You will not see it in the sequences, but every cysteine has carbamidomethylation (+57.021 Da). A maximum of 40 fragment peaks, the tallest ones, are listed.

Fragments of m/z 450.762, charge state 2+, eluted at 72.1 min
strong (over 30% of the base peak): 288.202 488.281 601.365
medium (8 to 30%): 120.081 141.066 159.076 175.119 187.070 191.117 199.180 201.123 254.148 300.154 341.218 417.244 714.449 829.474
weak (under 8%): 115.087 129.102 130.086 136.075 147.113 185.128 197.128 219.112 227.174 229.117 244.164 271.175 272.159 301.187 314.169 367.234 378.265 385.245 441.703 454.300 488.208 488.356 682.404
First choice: ADLLAEIR
Confidence: firm, 99%
Competing matches: none
PTMs: none
Theoretical neutral mass: 899.5076 Da
Matched intensity: 77%
Source protein: C2 domain-containing protein (AXG93_879s1070, A0A176WS12)
Assigned peaks: 159.08 a2 | 175.12 y1 | 185.13 int(LA) | 187.07 b2 | 199.18 int(LL-CO) | 201.12 int(DL-CO) | 227.17 int(LL) | 229.12 int(DL) | 271.18 y2-NH3 | 272.16 a3 | 288.20 y2 | 300.15 b3 | 301.19 y5²⁺ | 314.17 int(LAE) | 417.24 y3 | 488.28 y4 | 601.37 y5 | 714.45 y6 | 829.47 y7

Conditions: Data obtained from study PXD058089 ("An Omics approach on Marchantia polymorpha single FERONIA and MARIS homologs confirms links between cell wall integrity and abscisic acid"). The sample originates from Marchantia polymorpha. Proteins were cut into peptides with trypsin. Fragmentation by HCD; spectra measured on Q Exactive Plus.